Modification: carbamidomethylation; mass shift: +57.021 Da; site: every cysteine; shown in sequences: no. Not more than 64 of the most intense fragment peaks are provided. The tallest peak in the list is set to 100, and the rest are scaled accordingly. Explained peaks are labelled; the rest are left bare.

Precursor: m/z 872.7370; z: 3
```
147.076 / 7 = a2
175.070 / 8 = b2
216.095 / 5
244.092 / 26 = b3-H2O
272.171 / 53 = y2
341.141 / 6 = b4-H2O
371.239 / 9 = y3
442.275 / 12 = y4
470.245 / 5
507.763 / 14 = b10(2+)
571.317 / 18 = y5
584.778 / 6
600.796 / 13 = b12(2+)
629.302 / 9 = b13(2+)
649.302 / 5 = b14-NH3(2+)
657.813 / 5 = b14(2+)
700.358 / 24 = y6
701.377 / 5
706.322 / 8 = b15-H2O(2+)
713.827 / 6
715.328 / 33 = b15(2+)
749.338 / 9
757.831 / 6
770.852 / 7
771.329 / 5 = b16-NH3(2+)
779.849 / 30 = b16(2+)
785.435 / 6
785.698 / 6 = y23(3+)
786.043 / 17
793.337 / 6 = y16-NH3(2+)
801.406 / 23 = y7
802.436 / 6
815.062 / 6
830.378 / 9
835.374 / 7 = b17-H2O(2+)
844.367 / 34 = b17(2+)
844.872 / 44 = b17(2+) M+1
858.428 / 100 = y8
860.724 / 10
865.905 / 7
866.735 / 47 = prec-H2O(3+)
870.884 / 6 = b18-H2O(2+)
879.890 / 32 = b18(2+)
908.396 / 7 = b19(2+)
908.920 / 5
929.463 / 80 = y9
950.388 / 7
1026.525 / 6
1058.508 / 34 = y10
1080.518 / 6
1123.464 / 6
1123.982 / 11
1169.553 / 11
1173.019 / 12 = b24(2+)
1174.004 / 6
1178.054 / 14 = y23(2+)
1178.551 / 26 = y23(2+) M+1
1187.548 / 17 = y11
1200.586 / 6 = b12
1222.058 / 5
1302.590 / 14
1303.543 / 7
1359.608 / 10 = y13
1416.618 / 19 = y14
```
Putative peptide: SSSPVKKANDGEGGDEEAGTEEAVPR
Estimated confidence: 99%
Alternatives: none
Modified residues: none | Chemical formula: C105H170N32O46 | Calculated monoisotopic mass: 2615.1947 Da | Precursor error: -2.1 ppm | Matched intensity: 81% | Species: Homo sapiens | Measured neutral mass: 2615.189 Da

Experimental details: Species: Homo sapiens. Fragmented by HCD.